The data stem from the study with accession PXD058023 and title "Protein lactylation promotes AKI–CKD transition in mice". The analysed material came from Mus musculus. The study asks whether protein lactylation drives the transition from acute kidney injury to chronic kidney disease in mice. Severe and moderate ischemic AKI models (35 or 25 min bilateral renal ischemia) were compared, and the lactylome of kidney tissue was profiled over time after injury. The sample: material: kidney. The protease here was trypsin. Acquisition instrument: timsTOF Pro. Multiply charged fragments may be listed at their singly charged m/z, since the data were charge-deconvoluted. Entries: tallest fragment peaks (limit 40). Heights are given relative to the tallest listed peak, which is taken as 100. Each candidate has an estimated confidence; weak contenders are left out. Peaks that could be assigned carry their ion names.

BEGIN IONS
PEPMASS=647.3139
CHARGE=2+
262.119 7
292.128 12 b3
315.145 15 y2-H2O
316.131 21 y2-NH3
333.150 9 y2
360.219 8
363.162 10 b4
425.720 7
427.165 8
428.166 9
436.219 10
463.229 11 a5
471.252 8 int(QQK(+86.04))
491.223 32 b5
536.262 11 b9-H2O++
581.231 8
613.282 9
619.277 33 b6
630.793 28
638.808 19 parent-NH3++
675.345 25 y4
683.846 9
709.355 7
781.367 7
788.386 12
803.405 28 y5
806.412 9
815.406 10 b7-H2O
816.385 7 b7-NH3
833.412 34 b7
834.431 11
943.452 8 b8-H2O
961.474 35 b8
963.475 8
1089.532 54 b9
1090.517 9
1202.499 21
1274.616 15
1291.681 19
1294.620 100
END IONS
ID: FGSAQQK(+86.04)QQW (90%)
Theoretical neutral mass: 1292.6149 Da
Precursor error: -1.3 ppm
Bonds covered: 7 of 9
Organism: Mus musculus
Specificity: one end was not made by the enzyme
Stretches of unproven order: F1-S3